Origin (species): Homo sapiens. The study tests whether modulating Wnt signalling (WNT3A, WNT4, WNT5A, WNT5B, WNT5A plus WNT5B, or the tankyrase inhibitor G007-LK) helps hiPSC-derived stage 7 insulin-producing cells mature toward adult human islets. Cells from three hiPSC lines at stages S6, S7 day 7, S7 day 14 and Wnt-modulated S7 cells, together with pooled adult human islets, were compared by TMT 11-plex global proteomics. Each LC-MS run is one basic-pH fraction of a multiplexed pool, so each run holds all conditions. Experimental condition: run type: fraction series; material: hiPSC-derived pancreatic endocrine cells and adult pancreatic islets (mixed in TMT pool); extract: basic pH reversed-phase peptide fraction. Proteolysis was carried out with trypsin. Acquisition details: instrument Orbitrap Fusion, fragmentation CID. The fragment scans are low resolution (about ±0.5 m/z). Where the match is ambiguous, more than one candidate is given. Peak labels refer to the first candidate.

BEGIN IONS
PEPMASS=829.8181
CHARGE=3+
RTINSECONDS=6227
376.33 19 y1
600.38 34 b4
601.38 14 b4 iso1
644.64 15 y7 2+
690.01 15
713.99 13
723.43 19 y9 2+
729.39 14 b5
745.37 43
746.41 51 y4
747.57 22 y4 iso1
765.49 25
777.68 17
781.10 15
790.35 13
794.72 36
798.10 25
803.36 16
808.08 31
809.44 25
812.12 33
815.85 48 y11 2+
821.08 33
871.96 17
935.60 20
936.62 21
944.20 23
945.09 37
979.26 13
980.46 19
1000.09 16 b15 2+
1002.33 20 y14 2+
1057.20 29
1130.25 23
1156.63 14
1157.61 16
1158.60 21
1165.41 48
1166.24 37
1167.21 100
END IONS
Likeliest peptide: [+229.1629]-GVVDEQANSAALK[+229.1629]EQLK[+229.1629] (high, 99%)
Monoisotopic mass: 2486.4313 Da
Backbone bonds with an ion: 9 of 16
Source protein: Protein phosphatase 1 regulatory subunit 21 (PPP1R21, Q6ZMI0)
Residues: 30-46
Order taken from the database: G1-V3, A7-N8, S9-A10, A11-K13, E14-Q15